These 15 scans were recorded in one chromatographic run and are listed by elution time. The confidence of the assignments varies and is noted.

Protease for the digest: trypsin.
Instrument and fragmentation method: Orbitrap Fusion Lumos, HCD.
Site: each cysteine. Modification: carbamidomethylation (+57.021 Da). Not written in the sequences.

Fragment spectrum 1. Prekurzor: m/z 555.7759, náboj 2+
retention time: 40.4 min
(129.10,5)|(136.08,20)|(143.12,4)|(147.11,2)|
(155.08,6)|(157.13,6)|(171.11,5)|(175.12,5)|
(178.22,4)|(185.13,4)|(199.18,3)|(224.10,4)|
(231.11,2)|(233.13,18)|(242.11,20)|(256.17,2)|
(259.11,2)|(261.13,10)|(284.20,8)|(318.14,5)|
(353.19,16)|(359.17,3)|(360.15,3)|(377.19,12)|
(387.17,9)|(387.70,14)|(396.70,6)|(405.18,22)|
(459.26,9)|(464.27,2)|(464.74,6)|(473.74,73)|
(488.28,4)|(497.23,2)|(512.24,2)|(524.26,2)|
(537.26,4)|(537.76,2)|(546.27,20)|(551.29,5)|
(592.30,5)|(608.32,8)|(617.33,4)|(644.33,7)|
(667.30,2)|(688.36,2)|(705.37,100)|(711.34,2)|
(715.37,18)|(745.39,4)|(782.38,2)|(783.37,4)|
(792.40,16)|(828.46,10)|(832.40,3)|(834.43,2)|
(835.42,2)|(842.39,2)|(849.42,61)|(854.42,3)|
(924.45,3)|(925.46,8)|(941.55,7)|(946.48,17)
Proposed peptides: {"YPGSPGSFAAR with an M+1 precursor": "99%"}
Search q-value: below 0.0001
Precursor neutral mass: 1109.537 Da (M+1 peak)
Stretches of unproven order: F8-A10
Assigned peaks:
m/z 175.12: y1
m/z 464.27: y4
m/z 551.29: y5
m/z 608.32: y6
m/z 705.37: y7
m/z 353.19: y7(2+)
m/z 792.40: y8
m/z 396.70: y8(2+)
m/z 849.42: y9
m/z 946.48: y10
m/z 473.74: y10(2+)
m/z 261.13: b2
m/z 318.14: b3
m/z 405.18: b4
m/z 387.70: y8-H2O(2+)
m/z 832.40: y9-NH3
m/z 464.74: y10-H2O(2+)
m/z 387.17: b4-H2O
m/z 233.13: a2
m/z 377.19: a4
m/z 546.27: precursor-H2O(2+)
m/z 155.08: int. PG
m/z 224.10: int. PGS-H2O
m/z 242.11: int. PGS
m/z 136.08: immonium Y

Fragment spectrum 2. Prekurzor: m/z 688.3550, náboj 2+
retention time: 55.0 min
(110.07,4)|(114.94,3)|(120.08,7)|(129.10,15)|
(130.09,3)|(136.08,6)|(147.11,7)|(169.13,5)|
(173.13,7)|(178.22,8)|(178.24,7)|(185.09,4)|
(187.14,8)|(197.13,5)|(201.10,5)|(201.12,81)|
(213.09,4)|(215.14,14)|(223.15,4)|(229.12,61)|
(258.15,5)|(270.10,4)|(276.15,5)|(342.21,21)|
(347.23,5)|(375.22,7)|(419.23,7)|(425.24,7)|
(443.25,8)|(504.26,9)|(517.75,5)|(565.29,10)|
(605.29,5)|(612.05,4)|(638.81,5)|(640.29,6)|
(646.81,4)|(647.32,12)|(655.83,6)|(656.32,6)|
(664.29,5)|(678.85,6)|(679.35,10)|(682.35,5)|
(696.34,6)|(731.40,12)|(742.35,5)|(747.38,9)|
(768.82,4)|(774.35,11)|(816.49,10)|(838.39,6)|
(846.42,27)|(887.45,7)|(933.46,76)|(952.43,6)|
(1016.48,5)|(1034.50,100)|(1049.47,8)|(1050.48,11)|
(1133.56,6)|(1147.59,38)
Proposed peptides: {"DILTSN(deam)NIEVEK": "95%"}
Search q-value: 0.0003
Precursor neutral mass: 1374.695 Da
Stretches of unproven order: D1-I2, N7-I8
Assigned peaks:
m/z 147.11: y1
m/z 276.15: y2
m/z 375.22: y3
m/z 504.26: y4
m/z 731.40: y6
m/z 846.42: y7
m/z 933.46: y8
m/z 1034.50: y9
m/z 517.75: y9(2+)
m/z 1147.59: y10
m/z 229.12: b2
m/z 342.21: b3
m/z 443.25: b4
m/z 129.10: y1-H2O
m/z 130.09: y1-NH3
m/z 258.15: y2-H2O
m/z 1016.48: y9-H2O
m/z 565.29: y10-H2O(2+)
m/z 425.24: b4-H2O
m/z 201.12: a2
m/z 679.35: precursor-H2O(2+)
m/z 187.14: int. LT-CO
m/z 197.13: int. LT-H2O
m/z 215.14: int. LT

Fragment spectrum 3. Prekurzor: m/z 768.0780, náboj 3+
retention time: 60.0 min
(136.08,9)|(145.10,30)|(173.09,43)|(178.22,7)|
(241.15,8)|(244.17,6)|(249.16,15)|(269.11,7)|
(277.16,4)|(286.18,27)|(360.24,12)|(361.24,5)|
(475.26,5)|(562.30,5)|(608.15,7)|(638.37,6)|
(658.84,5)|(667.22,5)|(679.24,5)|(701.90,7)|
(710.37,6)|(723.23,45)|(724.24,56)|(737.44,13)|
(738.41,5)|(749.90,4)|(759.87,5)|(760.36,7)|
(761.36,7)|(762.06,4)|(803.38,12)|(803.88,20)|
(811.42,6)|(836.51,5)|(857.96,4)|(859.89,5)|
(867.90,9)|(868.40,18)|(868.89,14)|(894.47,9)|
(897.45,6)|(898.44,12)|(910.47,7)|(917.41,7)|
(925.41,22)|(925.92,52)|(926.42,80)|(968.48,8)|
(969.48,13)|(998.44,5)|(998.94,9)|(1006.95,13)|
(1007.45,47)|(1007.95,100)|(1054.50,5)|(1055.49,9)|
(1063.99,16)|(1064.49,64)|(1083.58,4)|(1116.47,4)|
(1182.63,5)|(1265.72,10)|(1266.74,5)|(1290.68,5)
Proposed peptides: {"AEATTLHVAPQGSAMVVSTFRK with an M+1 precursor": "70%"}
Precursor neutral mass: 2301.212 Da (M+1 peak)
Assigned peaks:
m/z 638.37: y5
m/z 737.44: y6
m/z 836.51: y7
m/z 1182.63: y11
m/z 857.96: y16(2+)
m/z 894.47: b9
m/z 475.26: y8-H2O(2+)
m/z 658.84: b14-H2O(2+)
m/z 173.09: a2
m/z 762.06: precursor-NH3(3+)

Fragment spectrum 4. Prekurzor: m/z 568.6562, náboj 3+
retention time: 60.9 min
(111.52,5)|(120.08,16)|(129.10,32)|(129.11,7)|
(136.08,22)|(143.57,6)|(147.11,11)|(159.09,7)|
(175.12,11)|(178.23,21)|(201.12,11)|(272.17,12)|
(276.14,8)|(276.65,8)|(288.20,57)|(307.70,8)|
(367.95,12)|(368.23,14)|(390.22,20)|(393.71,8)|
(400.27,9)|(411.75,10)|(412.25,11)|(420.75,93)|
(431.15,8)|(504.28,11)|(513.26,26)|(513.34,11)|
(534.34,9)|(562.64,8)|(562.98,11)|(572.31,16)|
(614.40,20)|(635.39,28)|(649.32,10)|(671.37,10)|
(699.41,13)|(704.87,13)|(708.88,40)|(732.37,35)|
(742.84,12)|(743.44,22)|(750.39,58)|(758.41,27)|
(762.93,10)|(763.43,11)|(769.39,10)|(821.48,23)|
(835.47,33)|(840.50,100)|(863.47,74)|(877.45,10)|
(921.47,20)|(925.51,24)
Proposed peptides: {"ERYTISIPETLKPR with an M+1 precursor": "99%"}
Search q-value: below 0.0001
Precursor neutral mass: 1702.947 Da (M+1 peak)
Stretches of unproven order: E1-S6, T10-L11
Assigned peaks:
m/z 175.12: y1
m/z 272.17: y2
m/z 400.27: y3
m/z 614.40: y5
m/z 307.70: y5(2+)
m/z 743.44: y6
m/z 840.50: y7
m/z 420.75: y7(2+)
m/z 750.39: b6
m/z 863.47: b7
m/z 411.75: y7-H2O(2+)
m/z 732.37: b6-H2O
m/z 835.47: a7
m/z 562.64: precursor-NH3(3+)
m/z 201.12: int. IS
m/z 136.08: immonium Y
m/z 412.25: y7-H2O(2+) isotope
m/z 562.98: precursor-NH3(3+) isotope

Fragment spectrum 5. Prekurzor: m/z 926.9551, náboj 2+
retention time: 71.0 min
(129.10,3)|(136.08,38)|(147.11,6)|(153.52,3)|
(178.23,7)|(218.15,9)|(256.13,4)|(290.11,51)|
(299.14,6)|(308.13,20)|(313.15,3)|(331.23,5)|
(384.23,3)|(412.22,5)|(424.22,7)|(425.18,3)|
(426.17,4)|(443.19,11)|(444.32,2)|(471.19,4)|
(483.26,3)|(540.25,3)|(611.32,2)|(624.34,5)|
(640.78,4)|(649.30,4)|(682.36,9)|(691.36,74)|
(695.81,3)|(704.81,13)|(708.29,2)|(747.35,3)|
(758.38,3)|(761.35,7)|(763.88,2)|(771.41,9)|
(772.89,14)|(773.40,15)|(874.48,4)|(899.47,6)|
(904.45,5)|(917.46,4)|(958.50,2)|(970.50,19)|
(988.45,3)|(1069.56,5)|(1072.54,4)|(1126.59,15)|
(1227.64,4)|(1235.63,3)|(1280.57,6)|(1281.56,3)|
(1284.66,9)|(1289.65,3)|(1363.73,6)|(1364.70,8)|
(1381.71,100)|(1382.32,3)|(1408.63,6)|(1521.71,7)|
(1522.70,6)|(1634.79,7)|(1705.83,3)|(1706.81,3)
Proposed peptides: {"GSYYPGTGVAQFSINYK with an M+1 precursor": "99%"}
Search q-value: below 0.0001
Precursor neutral mass: 1851.896 Da (M+1 peak)
Stretches of unproven order: G1-Y3, S13-I14, N15-Y16
Assigned peaks:
m/z 147.11: y1
m/z 424.22: y3
m/z 624.34: y5
m/z 771.41: y6
m/z 899.47: y7
m/z 970.50: y8
m/z 1069.56: y9
m/z 1126.59: y10
m/z 1227.64: y11
m/z 1284.66: y12
m/z 1381.71: y13
m/z 691.36: y13(2+)
m/z 772.89: y14(2+)
m/z 308.13: b3
m/z 471.19: b4
m/z 129.10: y1-H2O
m/z 682.36: y13-H2O(2+)
m/z 290.11: b3-H2O
m/z 443.19: a4
m/z 917.46: precursor-H2O(2+)
m/z 256.13: int. PGT
m/z 313.15: int. PGTG
m/z 412.22: int. PGTGV
m/z 483.26: int. PGTGVA
m/z 136.08: immonium Y
m/z 773.40: y14(2+) isotope

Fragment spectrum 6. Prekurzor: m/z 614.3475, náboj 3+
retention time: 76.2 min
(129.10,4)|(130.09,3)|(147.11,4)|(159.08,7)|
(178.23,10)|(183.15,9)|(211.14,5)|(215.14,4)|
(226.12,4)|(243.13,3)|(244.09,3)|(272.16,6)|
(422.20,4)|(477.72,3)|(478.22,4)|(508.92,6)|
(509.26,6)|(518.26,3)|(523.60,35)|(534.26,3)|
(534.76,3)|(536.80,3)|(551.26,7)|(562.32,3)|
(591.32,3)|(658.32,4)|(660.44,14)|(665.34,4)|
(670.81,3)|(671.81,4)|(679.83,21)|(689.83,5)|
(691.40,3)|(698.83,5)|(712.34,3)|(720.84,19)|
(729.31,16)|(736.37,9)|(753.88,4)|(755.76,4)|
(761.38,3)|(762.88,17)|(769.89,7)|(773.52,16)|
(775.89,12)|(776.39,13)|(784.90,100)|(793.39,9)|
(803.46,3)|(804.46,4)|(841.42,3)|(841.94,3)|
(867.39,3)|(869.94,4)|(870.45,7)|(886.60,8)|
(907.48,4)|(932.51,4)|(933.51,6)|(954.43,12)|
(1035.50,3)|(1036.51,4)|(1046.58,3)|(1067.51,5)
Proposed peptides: {"DQAREEPQLLSTVILK with an M+1 precursor": "90%"}
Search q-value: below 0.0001
Precursor neutral mass: 1840.021 Da (M+1 peak)
Stretches of unproven order: D1-Q2, A3-E6, P7-Q8, S11-L15
Assigned peaks:
m/z 147.11: y1
m/z 660.44: y6
m/z 773.52: y7
m/z 886.60: y8
m/z 244.09: b2
m/z 729.31: b6
m/z 954.43: b8
m/z 477.72: b8(2+)
m/z 1067.51: b9
m/z 534.26: b9(2+)
m/z 129.10: y1-H2O
m/z 130.09: y1-NH3
m/z 478.22: b8(2+) isotope
m/z 534.76: b9(2+) isotope

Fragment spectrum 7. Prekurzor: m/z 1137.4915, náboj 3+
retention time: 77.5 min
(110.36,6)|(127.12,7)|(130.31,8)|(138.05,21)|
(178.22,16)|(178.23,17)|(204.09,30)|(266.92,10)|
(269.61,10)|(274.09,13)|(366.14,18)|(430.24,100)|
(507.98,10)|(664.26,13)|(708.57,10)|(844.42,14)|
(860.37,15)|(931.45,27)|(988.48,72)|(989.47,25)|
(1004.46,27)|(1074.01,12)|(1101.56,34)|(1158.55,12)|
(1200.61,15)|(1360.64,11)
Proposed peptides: {"AEDGGFSPVQCDPAQGSCWCVLGSGEEVPGTR with an M+1 precursor": "85%"}
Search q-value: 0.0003
Precursor neutral mass: 3409.453 Da (M+1 peak)
Stretches of unproven order: A1-S7, P8-V9, Q10-D12, P13-W19, G25-V28, P29-R32
Assigned peaks:
m/z 430.24: y4
m/z 844.42: y8
m/z 931.45: y9
m/z 988.48: y10
m/z 1101.56: y11
m/z 1200.61: y12
m/z 1360.64: y13
m/z 1074.01: y20(2+)
m/z 664.26: b7
m/z 860.37: b9

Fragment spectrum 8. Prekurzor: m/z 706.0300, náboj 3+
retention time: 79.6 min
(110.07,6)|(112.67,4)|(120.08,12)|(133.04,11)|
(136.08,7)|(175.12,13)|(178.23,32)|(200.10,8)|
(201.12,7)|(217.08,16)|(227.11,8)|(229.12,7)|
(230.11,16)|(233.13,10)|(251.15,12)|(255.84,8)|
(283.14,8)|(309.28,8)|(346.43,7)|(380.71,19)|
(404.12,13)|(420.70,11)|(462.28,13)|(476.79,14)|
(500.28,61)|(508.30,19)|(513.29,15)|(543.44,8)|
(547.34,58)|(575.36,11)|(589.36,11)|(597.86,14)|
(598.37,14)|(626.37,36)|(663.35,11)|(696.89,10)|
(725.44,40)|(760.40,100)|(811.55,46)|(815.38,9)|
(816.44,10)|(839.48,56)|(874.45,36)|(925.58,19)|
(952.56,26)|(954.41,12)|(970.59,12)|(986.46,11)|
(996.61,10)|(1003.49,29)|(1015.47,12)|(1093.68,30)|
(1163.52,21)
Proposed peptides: {"HLYVLVNLCENPYPIDR with an M+1 precursor": "99%"}
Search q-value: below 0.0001
Precursor neutral mass: 2115.068 Da (M+1 peak)
Stretches of unproven order: H1-L2, Y3-V4, P14-D16
Assigned peaks:
m/z 175.12: y1
m/z 500.28: y4
m/z 663.35: y5
m/z 760.40: y6
m/z 380.71: y6(2+)
m/z 874.45: y7
m/z 1003.49: y8
m/z 1163.52: y9
m/z 251.15: b2
m/z 513.29: b4
m/z 626.37: b5
m/z 725.44: b6
m/z 839.48: b7
m/z 952.56: b8
m/z 476.79: b8(2+)
m/z 986.46: y8-NH3
m/z 598.37: a5
m/z 404.12: int. CEN
m/z 110.07: immonium H
m/z 133.04: immonium C(cam)
m/z 136.08: immonium Y

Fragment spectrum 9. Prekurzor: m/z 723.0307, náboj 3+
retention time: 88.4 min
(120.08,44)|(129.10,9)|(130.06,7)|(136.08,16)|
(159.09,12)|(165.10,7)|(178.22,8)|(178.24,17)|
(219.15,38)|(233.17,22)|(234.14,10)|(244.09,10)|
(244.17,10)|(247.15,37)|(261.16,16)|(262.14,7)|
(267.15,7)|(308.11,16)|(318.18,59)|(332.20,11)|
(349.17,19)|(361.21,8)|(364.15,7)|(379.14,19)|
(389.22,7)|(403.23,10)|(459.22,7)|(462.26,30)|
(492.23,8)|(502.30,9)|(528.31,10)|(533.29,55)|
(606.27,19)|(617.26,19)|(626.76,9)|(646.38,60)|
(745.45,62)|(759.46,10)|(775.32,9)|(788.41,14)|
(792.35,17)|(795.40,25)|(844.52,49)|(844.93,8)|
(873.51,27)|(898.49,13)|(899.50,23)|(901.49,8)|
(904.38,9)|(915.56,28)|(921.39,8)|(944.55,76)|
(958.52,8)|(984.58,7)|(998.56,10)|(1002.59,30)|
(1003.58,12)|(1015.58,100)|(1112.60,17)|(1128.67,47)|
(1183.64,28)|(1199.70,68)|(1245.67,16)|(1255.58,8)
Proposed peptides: {"FCALNWEDQSAVVLATVDK with an M+1 precursor": "90%"}
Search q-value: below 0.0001
Precursor neutral mass: 2166.070 Da (M+1 peak)
Stretches of unproven order: F1-C2, D8-Q9, D18-K19
Assigned peaks:
m/z 262.14: y2
m/z 361.21: y3
m/z 462.26: y4
m/z 533.29: y5
m/z 267.15: y5(2+)
m/z 646.38: y6
m/z 745.45: y7
m/z 844.52: y8
m/z 915.56: y9
m/z 1002.59: y10
m/z 1245.67: y12
m/z 308.11: b2
m/z 379.14: b3
m/z 492.23: b4
m/z 606.27: b5
m/z 792.35: b6
m/z 921.39: b7
m/z 129.10: y1-H2O
m/z 984.58: y10-H2O
m/z 775.32: b6-NH3
m/z 904.38: b7-NH3
m/z 120.08: immonium F
m/z 159.09: immonium W

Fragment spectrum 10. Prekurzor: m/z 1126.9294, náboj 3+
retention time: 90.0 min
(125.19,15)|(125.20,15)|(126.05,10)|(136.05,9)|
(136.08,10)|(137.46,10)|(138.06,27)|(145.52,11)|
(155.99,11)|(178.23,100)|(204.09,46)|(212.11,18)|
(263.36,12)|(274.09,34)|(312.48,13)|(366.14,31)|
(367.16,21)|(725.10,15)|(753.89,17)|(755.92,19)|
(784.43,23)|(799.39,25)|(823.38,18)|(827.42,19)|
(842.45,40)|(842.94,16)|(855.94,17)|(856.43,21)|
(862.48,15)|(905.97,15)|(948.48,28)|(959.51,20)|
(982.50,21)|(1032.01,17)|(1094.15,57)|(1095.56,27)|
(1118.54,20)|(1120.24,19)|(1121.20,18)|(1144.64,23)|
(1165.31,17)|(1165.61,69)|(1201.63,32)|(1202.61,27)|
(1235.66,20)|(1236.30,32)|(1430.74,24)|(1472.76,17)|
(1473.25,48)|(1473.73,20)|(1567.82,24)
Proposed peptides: {"KNPREDYLDIYVFGVGPLVNQENINALASK with an M+2 precursor": "85%"}
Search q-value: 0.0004
Precursor neutral mass: 3377.766 Da (M+2 peak)
Stretches of unproven order: K1-V12, L18-V19, N20-Q21, E22-K30
Assigned peaks:
m/z 959.51: y9
m/z 1201.63: y11
m/z 755.92: y14(2+)
m/z 1567.82: y15
m/z 784.43: y15(2+)
m/z 862.48: y17(2+)
m/z 753.89: b12(2+)
m/z 827.42: b13(2+)
m/z 855.94: b14(2+)
m/z 982.50: b17(2+)
m/z 1120.24: precursor-H2O(3+)
m/z 136.08: immonium Y

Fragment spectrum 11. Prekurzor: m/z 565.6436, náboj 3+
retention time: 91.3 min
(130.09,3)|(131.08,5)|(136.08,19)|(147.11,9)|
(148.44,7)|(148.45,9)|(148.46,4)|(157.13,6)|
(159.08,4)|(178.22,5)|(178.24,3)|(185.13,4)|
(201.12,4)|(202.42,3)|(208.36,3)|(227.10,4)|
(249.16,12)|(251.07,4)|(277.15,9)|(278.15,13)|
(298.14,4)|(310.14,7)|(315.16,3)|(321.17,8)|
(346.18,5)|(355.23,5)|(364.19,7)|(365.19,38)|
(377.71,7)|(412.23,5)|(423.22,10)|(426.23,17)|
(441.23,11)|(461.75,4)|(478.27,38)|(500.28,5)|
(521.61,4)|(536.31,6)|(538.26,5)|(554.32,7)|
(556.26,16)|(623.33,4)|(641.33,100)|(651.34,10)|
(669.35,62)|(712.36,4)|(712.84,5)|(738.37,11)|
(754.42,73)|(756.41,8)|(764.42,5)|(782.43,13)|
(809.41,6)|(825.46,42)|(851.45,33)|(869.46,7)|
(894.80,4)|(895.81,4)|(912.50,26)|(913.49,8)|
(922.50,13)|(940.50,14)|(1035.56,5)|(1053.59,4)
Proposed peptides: {"LPETIDLSALYLSMK with an M+1 precursor": "99%"}
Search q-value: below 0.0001
Precursor neutral mass: 1693.909 Da (M+1 peak)
Stretches of unproven order: L1-T4
Assigned peaks:
m/z 147.11: y1
m/z 278.15: y2
m/z 365.19: y3
m/z 478.27: y4
m/z 641.33: y5
m/z 321.17: y5(2+)
m/z 754.42: y6
m/z 377.71: y6(2+)
m/z 825.46: y7
m/z 912.50: y8
m/z 441.23: b4
m/z 554.32: b5
m/z 669.35: b6
m/z 782.43: b7
m/z 869.46: b8
m/z 940.50: b9
m/z 1053.59: b10
m/z 130.09: y1-NH3
m/z 623.33: y5-H2O
m/z 423.22: b4-H2O
m/z 536.31: b5-H2O
m/z 651.34: b6-H2O
m/z 764.42: b7-H2O
m/z 851.45: b8-H2O
m/z 922.50: b9-H2O
m/z 1035.56: b10-H2O
m/z 131.08: int. SA-CO
m/z 157.13: int. AL-CO
m/z 159.08: int. SA
m/z 185.13: int. AL
m/z 201.12: int. LS
m/z 227.10: int. PE
m/z 249.16: int. LY-CO
m/z 277.15: int. LY
m/z 346.18: int. YLS-H2O
m/z 364.19: int. YLS
m/z 136.08: immonium Y

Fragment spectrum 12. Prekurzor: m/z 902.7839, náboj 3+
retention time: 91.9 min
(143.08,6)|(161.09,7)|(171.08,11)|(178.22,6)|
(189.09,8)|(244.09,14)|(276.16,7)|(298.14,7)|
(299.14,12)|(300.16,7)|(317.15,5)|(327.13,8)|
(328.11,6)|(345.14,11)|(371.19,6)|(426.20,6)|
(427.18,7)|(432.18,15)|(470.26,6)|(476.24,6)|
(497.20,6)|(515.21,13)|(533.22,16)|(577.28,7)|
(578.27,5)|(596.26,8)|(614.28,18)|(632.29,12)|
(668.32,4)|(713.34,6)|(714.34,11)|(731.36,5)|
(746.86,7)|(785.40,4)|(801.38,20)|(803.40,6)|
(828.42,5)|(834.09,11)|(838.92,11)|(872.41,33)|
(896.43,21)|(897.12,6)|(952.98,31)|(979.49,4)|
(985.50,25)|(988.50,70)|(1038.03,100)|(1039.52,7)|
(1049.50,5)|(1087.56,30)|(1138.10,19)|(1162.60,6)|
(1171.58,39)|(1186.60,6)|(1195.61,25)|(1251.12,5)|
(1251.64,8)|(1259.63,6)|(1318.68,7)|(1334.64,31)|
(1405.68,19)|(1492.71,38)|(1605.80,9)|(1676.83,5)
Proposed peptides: {"STQDTVVALDALSAYWIASHTAEEK": "75%"}
Precursor neutral mass: 2705.330 Da
Assigned peaks:
m/z 276.16: y2
m/z 476.24: y4
m/z 577.28: y5
m/z 714.34: y6
m/z 801.38: y7
m/z 872.41: y8
m/z 985.50: y9
m/z 1171.58: y10
m/z 1334.64: y11
m/z 1405.68: y12
m/z 1492.71: y13
m/z 746.86: y13(2+)
m/z 1605.80: y14
m/z 803.40: y14(2+)
m/z 1676.83: y15
m/z 838.92: y15(2+)
m/z 896.43: y16(2+)
m/z 952.98: y17(2+)
m/z 988.50: y18(2+)
m/z 1038.03: y19(2+)
m/z 1087.56: y20(2+)
m/z 1138.10: y21(2+)
m/z 1195.61: y22(2+)
m/z 1259.63: y23(2+)
m/z 189.09: b2
m/z 317.15: b3
m/z 432.18: b4
m/z 533.22: b5
m/z 632.29: b6
m/z 731.36: b7
m/z 979.49: y18-H2O(2+)
m/z 1186.60: y22-H2O(2+)
m/z 1251.12: y23-NH3(2+)
m/z 171.08: b2-H2O
m/z 299.14: b3-H2O
m/z 515.21: b5-H2O
m/z 614.28: b6-H2O
m/z 713.34: b7-H2O
m/z 161.09: a2
m/z 897.12: precursor-NH3(3+)
m/z 244.09: int. QD
m/z 300.16: int. ALD
m/z 327.13: int. TQD-H2O
m/z 345.14: int. TQD
m/z 371.19: int. ALDA

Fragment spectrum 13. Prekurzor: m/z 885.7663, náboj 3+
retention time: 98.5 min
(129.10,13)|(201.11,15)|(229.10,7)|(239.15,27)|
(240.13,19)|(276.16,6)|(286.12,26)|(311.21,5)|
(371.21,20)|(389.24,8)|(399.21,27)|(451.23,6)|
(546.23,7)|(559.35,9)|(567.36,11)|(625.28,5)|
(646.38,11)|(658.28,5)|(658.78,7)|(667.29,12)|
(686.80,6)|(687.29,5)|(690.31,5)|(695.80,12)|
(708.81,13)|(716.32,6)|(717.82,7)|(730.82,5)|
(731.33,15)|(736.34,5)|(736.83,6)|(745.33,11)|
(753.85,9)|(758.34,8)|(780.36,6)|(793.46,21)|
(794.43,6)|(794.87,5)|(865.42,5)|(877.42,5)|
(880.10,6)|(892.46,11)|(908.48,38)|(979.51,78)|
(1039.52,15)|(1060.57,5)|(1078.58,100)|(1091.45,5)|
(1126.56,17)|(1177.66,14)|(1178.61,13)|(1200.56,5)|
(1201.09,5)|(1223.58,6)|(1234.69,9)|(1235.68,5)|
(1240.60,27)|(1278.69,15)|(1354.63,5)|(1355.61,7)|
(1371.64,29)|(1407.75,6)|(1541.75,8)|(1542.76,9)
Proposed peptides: {"QKPQITEEQLETVVADFSGLLEK plus an iron(III) ion in place of three protons (+52.911 Da), site not determined": "90%"}
Precursor neutral mass: 2654.277 Da
Assigned peaks:
m/z 276.16: y2
m/z 389.24: y3
m/z 559.35: y5
m/z 646.38: y6
m/z 793.46: y7
m/z 908.48: y8
m/z 979.51: y9
m/z 1078.58: y10
m/z 1177.66: y11
m/z 1278.69: y12
m/z 1407.75: y13
m/z 129.10: y1-H2O
m/z 1060.57: y10-H2O
m/z 239.15: b2-H2O
m/z 240.13: b2-NH3
m/z 730.82: b12-H2O(2+)
m/z 780.36: b13-H2O(2+)
m/z 880.10: precursor-NH3(3+)

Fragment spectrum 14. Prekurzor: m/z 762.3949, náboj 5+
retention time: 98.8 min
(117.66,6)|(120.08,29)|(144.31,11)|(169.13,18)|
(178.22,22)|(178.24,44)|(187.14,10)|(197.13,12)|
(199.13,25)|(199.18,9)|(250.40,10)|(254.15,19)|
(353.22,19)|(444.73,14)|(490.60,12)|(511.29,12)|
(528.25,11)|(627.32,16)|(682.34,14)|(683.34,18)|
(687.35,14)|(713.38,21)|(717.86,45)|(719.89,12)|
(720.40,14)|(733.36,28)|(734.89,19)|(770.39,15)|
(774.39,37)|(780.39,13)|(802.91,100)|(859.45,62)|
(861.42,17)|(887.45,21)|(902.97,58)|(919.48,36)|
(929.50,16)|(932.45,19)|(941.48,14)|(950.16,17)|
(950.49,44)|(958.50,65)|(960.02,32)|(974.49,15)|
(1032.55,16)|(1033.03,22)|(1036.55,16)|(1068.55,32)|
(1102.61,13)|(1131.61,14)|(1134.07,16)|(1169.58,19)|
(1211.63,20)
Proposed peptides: {"VGAADNVFLAPVGVSAAMAM(ox)LSLGLAGDTHQEVHTALR with an M+2 precursor": "90%"}
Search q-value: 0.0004
Precursor neutral mass: 3806.938 Da (M+2 peak)
Stretches of unproven order: V1-N6, P11-G13, V14-A16, M20-L21, G24-L25, G27-R38
Assigned peaks:
m/z 682.34: y12(2+)
m/z 717.86: y13(2+)
m/z 802.91: y15(2+)
m/z 859.45: y16(2+)
m/z 902.97: y17(2+)
m/z 1033.03: y19(2+)
m/z 1068.55: y20(2+)
m/z 1134.07: y21(2+)
m/z 1169.58: y22(2+)
m/z 950.16: y28(3+)
m/z 528.25: b6
m/z 627.32: b7
m/z 774.39: b8
m/z 887.45: b9
m/z 958.50: b10
m/z 1211.63: b13
m/z 1036.55: y20-CH4SO(2+)
m/z 941.48: b10-NH3
m/z 169.13: int. PV-CO
m/z 197.13: int. PV
m/z 254.15: int. PVG
m/z 353.22: int. PVGV
m/z 511.29: int. PVGVSA
m/z 120.08: immonium F
m/z 950.49: y28(3+) isotope

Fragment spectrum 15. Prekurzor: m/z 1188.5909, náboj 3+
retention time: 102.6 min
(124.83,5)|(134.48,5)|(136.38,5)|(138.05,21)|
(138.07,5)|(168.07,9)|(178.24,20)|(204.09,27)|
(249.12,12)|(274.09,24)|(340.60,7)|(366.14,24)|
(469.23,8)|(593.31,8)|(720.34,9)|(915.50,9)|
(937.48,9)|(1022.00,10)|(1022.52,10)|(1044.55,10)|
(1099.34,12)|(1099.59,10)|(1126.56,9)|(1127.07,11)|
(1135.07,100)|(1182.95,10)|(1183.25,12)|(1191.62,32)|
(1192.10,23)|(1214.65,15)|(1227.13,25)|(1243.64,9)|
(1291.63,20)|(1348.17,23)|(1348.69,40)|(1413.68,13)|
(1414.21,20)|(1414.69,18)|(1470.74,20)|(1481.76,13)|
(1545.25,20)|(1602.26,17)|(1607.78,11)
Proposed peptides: {"FTLNFNMLEALPEGLFQHMDGLESLQLQGNR with an M+1 precursor": "85%"}
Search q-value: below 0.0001
Precursor neutral mass: 3562.751 Da (M+1 peak)
Stretches of unproven order: F1-T2, L3-F5, P12-E13, G14-D20, G21-L22, S24-L27, Q28-R31
Assigned peaks:
m/z 915.50: y8
m/z 1044.55: y9
m/z 1214.65: y11
m/z 1022.00: y18(2+)
m/z 1135.07: y20(2+)
m/z 1191.62: y21(2+)
m/z 1227.13: y22(2+)
m/z 1291.63: y23(2+)
m/z 1348.17: y24(2+)
m/z 1413.68: y25(2+)
m/z 1470.74: y26(2+)
m/z 249.12: b2
m/z 1545.25: b27(2+)
m/z 1126.56: y20-NH3(2+)
m/z 720.34: b6-NH3